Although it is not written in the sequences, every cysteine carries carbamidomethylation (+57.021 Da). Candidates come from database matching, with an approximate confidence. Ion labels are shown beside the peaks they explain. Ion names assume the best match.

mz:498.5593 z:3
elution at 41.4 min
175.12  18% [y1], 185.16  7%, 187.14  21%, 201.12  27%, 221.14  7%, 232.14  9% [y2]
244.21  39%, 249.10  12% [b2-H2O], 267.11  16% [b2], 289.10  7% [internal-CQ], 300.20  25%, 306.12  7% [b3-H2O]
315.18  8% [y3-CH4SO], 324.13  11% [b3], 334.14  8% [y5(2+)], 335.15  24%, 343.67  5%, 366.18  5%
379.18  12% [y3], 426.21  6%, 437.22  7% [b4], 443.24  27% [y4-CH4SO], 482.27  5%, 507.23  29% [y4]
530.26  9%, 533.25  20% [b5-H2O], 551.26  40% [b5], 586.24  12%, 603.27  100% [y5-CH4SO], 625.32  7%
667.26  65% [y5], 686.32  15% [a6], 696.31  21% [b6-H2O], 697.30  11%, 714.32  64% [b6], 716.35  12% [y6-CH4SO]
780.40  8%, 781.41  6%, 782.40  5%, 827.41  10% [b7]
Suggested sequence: EHGLNYLCQM(ox)GR, firm, 99%
Elemental formula: C61H96N20O20S2
Monoisotopic mass: 1492.6551 Da
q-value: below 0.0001
Neutral mass: 1492.656 Da
Residues whose order the peaks leave open: E1-H2

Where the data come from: The biological source of the sample is Entamoeba histolytica HM-1:IMSS. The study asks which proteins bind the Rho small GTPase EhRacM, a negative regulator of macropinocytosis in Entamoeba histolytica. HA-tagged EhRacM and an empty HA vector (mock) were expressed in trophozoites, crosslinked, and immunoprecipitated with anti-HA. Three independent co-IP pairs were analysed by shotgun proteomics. The sample: strain: HM-1:IMSS; material: trophozoites; genotype: empty vector (pEhEx-HA mock); treatment: DSP crosslinking; medium: BIS medium; extract: anti-HA co-immunoprecipitation eluate. Enzymatic digestion was performed using trypsin. The data come from Orbitrap Fusion Lumos.